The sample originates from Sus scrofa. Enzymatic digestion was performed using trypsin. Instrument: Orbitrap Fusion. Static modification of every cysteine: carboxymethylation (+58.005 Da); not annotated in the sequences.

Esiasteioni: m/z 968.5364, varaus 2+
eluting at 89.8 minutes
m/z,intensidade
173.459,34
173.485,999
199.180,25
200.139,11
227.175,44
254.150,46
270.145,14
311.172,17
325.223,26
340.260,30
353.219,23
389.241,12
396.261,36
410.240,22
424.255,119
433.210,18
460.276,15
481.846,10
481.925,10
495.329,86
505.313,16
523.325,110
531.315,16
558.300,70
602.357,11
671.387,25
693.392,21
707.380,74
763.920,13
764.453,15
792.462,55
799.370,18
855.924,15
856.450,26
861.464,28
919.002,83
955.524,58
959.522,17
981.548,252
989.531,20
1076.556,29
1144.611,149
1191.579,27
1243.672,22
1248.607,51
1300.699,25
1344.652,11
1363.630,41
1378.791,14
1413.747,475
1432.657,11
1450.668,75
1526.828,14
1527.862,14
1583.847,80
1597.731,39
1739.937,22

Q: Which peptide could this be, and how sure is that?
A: VPGVGLP[Oxidation]GVYPGGVLPGTGAR
Confidence: 90%
Not ruled out: none in contention

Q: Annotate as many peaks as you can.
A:
| m/z | ion |
|---|---|
| 254.150 | b3 |
| 270.145 | int. P[Oxidation]GV |
| 311.172 | int. PGVG |
| 325.223 | a4 |
| 353.219 | b4 |
| 410.240 | b5 |
| 424.255 | int. PGVGL |
| 433.210 | int. P[Oxidation]GVY |
| 495.329 | a6 |
| 505.313 | b6-H2O |
| 523.325 | b6 |
| 558.300 | y6 |
| 671.387 | y7 |
| 693.392 | b8 |
| 707.380 | y15^2+ |
| 763.920 | y16^2+ |
| 792.462 | b9 |
| 861.464 | y19-H2O^2+ |
| 919.002 | y20^2+ |
| 955.524 | b10 |
| 959.522 | precursor-H2O^2+ |
| 981.548 | y11 |
| 1144.611 | y12 |
| 1243.672 | y13 |
| 1300.699 | y14 |
| 1413.747 | y15 |
| 1526.828 | y16 |
| 1583.847 | y17 |
| 1739.937 | y19 |

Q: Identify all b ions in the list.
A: b3, b4, b5, b6, b8, b9 and b10.

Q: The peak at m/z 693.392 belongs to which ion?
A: Peak at m/z 693.392, assigned b8: the first 8 residues (VPGVGLPG), charge 1+.